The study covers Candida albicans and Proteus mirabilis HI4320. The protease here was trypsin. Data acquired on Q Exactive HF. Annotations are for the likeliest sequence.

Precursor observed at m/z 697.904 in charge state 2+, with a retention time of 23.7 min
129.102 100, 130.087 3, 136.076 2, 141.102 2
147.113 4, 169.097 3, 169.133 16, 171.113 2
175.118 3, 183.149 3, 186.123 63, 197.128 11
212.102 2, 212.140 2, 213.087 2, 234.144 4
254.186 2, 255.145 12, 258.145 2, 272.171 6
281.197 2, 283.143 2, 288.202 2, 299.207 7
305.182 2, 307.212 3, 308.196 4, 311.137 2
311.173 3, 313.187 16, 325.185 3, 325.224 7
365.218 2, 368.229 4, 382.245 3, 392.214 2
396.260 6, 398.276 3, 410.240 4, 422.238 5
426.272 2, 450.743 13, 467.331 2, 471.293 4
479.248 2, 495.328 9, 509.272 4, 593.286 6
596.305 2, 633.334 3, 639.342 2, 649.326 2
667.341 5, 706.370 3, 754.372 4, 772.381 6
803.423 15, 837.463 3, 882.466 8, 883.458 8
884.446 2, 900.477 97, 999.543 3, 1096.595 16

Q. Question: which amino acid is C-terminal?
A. Lysine (K).

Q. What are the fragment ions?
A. y1 +K 147.113, y2 +S 234.144, y3 +A 305.182, y4 +S 392.214, y5 +S 479.248, y6 +N 593.286, y7 +L 706.370, y8 +P 803.423, y9 +P 900.477, y9^2+ 450.743, y10 +V 999.543, y11 +P 1096.595, b2 +IG 171.113, b3 +K 299.207, b4 +P 396.260, b5 +V 495.328, y1-H2O 129.102, y1-NH3 130.087, y9-H2O 882.466, y9-NH3 883.458, b3-H2O 281.197, a5 467.331, int(PPL) 308.196, int(PLN) 325.185, int(KPV) 325.224, int(GKPV) 382.245, int(PPLN) 422.238, int(PPLNS) 509.272, int(PPLNSS) 596.305

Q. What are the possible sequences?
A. IGKPVPPLNSSASK [99%]

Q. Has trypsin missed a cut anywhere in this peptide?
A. The peptide contains none.